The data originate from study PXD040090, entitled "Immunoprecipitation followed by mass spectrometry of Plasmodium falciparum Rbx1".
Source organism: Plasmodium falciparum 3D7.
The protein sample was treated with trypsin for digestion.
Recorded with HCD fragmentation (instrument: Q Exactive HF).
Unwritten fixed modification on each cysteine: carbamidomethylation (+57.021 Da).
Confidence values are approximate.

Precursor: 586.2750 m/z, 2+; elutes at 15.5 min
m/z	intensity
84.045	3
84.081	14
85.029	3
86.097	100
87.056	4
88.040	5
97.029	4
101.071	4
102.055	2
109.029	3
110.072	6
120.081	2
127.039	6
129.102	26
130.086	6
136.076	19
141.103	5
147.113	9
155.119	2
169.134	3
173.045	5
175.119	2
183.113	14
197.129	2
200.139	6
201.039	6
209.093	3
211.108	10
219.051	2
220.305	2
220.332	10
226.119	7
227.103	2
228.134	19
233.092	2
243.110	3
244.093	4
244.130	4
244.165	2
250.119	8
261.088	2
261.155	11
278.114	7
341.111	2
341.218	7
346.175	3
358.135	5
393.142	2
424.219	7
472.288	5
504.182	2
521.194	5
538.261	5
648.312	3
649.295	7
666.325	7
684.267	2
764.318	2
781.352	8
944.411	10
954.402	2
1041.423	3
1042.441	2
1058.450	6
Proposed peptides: {"INYDQNYNK": "confident"}
Mods: none
Elemental formula: C51H74N14O18
Calculated mass: 1170.5306 Da
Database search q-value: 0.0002
Species: Plasmodium falciparum
Order taken from the database: none
Matched peaks: y1 at 147.113; y2 at 261.155; y3 at 424.219; y4 at 538.261; y5 at 666.325; y6 at 781.352; y7 at 944.411; y8 at 1058.450; b2 at 228.134; y1-H2O at 129.102; y1-NH3 at 130.086; y2-NH3 at 244.130; y5-NH3 at 649.295; y6-NH3 at 764.318; y8-NH3 at 1041.423; b2-NH3 at 211.108; a2 at 200.139; int(QN) at 243.110; int(DQ) at 244.093; int(NY-CO) at 250.119; int(NY) at 278.114; int(DQN) at 358.135; int(NYD) at 393.142; imm. Q-NH3 at 84.045; imm. K-NH3 at 84.081; imm. L/I at 86.097; imm. N at 87.056; imm. D at 88.040; imm. Q at 101.071; imm. Y at 136.076